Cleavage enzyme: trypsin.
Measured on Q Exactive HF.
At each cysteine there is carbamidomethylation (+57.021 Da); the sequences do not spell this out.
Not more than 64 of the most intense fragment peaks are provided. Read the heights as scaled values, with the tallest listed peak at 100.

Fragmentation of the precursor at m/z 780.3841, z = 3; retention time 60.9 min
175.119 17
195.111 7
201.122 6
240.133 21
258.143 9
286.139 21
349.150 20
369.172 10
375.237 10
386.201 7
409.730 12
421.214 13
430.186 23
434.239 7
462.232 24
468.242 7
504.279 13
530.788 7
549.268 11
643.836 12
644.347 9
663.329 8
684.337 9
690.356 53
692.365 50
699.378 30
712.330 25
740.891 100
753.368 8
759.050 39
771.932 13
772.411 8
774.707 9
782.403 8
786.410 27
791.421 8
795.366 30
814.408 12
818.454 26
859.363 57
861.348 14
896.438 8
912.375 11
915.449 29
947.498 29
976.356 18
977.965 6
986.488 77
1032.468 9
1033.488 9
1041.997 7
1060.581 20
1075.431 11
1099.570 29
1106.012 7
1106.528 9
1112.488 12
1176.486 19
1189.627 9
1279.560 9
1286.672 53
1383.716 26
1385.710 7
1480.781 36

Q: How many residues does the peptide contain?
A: The peptide is 18 residues long.

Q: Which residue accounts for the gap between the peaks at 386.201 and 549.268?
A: A difference of 163.067 is observed; it matches tyrosine (Y), residue mass 163.063.

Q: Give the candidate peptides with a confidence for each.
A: KEQYYM(ox)PPPELEKWESIR, probability 0.99

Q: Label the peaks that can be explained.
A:
y1 175.119
y3 375.237
y4 504.279
y5 690.356
y6 818.454
y6^2 409.730
y7 947.498
y8 1060.581
y8^2 530.788
y9 1189.627
y10 1286.672
y10^2 643.836
y11 1383.716
y11^2 692.365
y12 1480.781
y12^2 740.891
y13^2 814.408
y17^2 1106.012
b2 258.143
b3 386.201
b4 549.268
b5 712.330
b6 859.363
b6^2 430.186
b10 1279.560
b2-18 240.133
b3-17 369.172
b6-64 795.366
a5 684.337
parent-64^3 759.050
parent-17^3 774.707
PP internal 195.111
SI internal 201.122
PPPELE internal 663.329

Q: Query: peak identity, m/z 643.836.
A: The signal at m/z 643.836 corresponds to y10^2, namely the last 10 residues (PELEKWESIR), charge 2+.

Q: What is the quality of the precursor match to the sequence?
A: Using the theoretical m/z of 780.3841, one obtains an error of 0.0 ppm.

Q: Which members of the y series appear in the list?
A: y1, y3, y4, y5, y6, y7, y8, y9, y10, y11, y12, y13 and y17.

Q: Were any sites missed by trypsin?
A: Yes, 2; the enzyme did not cut after K1 and K13.